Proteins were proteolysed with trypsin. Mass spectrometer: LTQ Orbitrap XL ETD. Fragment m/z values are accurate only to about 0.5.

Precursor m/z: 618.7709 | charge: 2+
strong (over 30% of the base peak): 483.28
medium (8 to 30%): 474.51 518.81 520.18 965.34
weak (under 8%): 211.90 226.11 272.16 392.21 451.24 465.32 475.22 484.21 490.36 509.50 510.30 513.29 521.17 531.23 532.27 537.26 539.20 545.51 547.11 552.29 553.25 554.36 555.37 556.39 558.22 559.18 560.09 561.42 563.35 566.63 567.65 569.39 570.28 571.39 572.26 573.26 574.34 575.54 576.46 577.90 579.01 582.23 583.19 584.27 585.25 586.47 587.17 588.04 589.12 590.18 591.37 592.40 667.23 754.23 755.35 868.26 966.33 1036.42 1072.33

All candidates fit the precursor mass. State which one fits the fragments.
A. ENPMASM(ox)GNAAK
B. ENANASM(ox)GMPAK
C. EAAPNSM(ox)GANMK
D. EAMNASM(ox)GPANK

Candidate C. b and y ions with a match: 1 for A, 2 for B, 12 for C and 3 for D.

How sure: almost certain
Fragment ions: b3 (272.16), y3 (392.21), y9-H2O++ or y9-NH3++ (474.51), y9++ or b5 (483.28), y10++ (518.81), y5 (520.18), y5 M+1 (521.17), b6-H2O (552.29), y6 (667.23), y7 (754.23), y7 M+1 (755.35), y8 (868.26), y9 (965.34), y9 M+1 (966.33)